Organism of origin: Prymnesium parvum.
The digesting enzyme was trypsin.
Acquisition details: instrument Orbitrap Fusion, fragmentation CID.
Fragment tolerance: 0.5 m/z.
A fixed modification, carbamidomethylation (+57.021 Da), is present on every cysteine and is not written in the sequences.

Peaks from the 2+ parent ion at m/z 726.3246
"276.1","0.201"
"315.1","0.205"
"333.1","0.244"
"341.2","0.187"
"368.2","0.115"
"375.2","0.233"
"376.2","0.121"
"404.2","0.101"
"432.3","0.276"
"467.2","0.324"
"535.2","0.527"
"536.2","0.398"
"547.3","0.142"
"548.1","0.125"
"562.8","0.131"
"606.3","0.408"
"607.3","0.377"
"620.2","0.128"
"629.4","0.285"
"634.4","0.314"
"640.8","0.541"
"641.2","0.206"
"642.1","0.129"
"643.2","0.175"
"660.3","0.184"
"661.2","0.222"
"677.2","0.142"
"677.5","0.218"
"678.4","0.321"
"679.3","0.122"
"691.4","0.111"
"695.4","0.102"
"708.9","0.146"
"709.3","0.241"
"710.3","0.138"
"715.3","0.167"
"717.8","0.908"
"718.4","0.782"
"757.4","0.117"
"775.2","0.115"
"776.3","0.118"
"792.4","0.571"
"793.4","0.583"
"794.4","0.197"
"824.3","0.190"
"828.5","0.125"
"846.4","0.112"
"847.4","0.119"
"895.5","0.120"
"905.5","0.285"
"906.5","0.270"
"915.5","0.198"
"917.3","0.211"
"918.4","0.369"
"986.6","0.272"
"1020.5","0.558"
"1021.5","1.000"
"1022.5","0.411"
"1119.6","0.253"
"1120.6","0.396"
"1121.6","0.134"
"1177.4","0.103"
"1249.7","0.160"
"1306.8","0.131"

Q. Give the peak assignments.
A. 276.1: y_2+ | 315.1: b_3-H2O+ | 333.1: b_3+ | 375.2: y_3+ | 404.2: a_4+ | 432.3: b_4+ | 535.2: y_4+ | 547.3: b_5+ | 606.3: y_5+ | 660.3: b_6+ | 757.4: b_7-H2O+ | 792.4: y_7+ | 828.5: b_8-H2O+ | 846.4: b_8+ | 905.5: y_8+ | 917.3: b_9+ | 1020.5: y_9+ | 1119.6: y_10+

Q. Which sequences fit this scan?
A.
- ATCVDLDAACVEK	0.99